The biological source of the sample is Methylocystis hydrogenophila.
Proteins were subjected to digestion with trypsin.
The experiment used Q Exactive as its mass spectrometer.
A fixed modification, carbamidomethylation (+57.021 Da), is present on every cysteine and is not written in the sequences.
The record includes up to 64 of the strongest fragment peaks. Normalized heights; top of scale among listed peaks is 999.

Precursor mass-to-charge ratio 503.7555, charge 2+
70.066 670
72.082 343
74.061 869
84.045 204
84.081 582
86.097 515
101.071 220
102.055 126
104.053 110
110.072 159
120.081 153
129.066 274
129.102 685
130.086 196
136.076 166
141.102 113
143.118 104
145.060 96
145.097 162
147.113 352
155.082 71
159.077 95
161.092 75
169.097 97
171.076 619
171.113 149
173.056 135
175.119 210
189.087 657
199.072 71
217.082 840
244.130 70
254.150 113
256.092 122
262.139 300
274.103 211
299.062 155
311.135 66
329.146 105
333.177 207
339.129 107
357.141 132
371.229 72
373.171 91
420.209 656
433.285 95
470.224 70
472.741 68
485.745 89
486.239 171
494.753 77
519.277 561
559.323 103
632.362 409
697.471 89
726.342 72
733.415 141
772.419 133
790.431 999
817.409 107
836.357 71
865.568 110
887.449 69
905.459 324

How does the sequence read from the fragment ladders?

The precursor appears at m/z 503.7555 with charge 2+; its neutral mass is 1005.496 Da.

The y ladder begins at 19.018 (water plus a proton) and is read from the C-terminus:
y1 147.113: +128.095 = K
y2 262.139: +115.026 = D
y3 333.177: +71.038 = A
y4 420.209: +87.032 = S
y5 519.277: +99.068 = V
y6 632.362: +113.085 = L/I
y7 733.415: +101.053 = T
y8 790.431: +57.016 = G
y9 905.459: +115.028 = D
Beyond the last y ion, up to the whole peptide (MH+): 101.04 = T

b series, read from the N-terminus, beginning at a proton (1.007):
b2 217.082: +216.075 = a gap, perhaps D + T, or E + S
b3 274.103: +57.021 = G

The matching peptide is TDGTLVSADK; 1005.498 Da is its calculated mass. These steps cannot tell L from I.

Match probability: 99%
Ion assignments: 147.113 y1, 262.139 y2, 333.177 y3, 420.209 y4, 519.277 y5, 632.362 y6, 733.415 y7, 790.431 y8, 905.459 y9, 217.082 b2, 274.103 b3, 129.102 y1-H2O, 130.086 y1-NH3, 244.130 y2-H2O, 772.419 y8-H2O, 887.449 y9-H2O, 199.072 b2-H2O, 256.092 b3-H2O, 357.141 b4-H2O, 470.224 b5-H2O, 74.061 a1, 189.087 a2, 494.753 prec-H2O++, 145.060 int DG-CO, 159.077 int GT, 173.056 int DG, 371.229 int GTLV, 373.171 int VSAD, 72.082 immonium V, 84.081 immonium K-NH3, 86.097 immonium L/I